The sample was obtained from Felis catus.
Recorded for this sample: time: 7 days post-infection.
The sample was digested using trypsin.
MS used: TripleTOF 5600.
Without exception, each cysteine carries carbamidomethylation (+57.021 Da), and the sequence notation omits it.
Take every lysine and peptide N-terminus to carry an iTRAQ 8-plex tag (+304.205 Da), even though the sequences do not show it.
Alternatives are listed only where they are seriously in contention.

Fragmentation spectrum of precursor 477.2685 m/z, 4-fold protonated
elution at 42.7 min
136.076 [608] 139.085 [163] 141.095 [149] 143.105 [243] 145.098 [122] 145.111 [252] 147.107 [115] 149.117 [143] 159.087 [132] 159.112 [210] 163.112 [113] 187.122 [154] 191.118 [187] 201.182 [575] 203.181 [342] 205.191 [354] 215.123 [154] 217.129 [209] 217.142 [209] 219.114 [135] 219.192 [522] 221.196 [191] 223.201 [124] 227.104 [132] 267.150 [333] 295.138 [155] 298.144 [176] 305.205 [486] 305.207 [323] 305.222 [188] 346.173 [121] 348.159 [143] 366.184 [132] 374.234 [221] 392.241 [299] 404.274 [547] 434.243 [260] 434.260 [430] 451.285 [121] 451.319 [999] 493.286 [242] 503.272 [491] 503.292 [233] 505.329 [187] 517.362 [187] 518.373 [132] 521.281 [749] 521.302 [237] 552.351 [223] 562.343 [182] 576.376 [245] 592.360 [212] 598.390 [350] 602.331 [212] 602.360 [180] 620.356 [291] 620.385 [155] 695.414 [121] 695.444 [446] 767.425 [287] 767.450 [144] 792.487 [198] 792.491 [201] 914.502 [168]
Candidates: {"ESVFFAEPPFK": "confident, 99%"}
Mods: only the fixed ones; Chemical formula: C78[13C]14H136N18[15N]2O23; Calculated mass: 1905.0498 Da; Mass error: -2.5 ppm; Bond coverage: 9 of 10; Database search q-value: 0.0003; Protein match: Retinoic acid induced 14 (RAI14, A0ABI7Y6W0); Position in protein: 309-319; Taxon: Felis catus; Measured neutral mass: 1905.045 Da; Order taken from the database: A6-E7
Fragment ions: 348.16: internal-FAE, 366.18: internal-FFA, 434.26: b1, 451.32: y1, 493.29: a2, 503.27: b2-H2O, 521.28: b2, 592.36: a3, 598.39: y2, 620.36: b3, 695.44: y3, 767.43: b4, 792.49: y4, 914.50: b5